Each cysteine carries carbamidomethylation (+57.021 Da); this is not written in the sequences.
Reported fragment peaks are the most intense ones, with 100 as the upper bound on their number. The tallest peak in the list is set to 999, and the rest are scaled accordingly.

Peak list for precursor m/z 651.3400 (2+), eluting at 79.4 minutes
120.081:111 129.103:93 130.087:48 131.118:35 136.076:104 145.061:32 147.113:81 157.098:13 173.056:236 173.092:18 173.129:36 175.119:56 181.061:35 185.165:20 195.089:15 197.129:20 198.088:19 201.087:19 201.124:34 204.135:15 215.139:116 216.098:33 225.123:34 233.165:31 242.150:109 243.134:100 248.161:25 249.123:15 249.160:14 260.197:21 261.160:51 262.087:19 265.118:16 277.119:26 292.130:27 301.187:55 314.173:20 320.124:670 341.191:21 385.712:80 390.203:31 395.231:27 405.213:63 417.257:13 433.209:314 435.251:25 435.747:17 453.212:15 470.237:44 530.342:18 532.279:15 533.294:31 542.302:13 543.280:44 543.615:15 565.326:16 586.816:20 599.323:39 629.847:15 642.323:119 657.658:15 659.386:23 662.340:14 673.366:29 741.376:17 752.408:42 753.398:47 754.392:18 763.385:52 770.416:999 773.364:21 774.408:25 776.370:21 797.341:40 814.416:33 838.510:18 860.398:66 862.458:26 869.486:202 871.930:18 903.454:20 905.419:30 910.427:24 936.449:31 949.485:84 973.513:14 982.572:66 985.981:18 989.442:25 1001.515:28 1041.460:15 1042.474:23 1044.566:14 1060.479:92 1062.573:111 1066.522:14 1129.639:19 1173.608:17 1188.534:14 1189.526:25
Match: (+43.01)-EFLVPSREPGK
Posterior probability: 0.90
Lower-ranked matches: none
Modifications: carbamylation on the N-terminus; Calculated monoisotopic mass: 1300.6776 Da; Explained intensity: 60%; Backbone bonds with an ion: 8 of 10; Protein match: Aspartate--tRNA ligase, mitochondrial (DARS2, Q6PI48)
Fragment annotation: 770.416 [y7], 320.124 [b2], 433.209 [b3], 173.056 [b1], 869.486 [y8], 120.081 [immonium F], 129.103 [y1-H2O], 147.113 [y1], 385.712 [y7(2+)], 982.572 [y9], 405.213 [a3], 301.187 [y3], 261.160 [internal FL], 130.087 [y1-NH3], 753.398 [y7-NH3], 470.237 [internal PSRE], 752.408 [y7-H2O], 145.061 [a1], 233.165 [internal FL-CO], 673.366 [y6], 1001.515 [b8], 292.130 [a2], 435.251 [y8(2+)], 341.191 [internal PSR], 197.129 [internal VP], 1129.639 [y10], 565.326 [y10(2+)], 532.279 [b4], 204.135 [y2], 973.513 [a8]

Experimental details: Source species: Homo sapiens. Conditions of this sample: run type: fraction series; strain: HEK293; material: cells; dose: 250 µg peptide; fraction: 03. Proteolytic enzyme: trypsin. MS/MS fragmentation: HCD.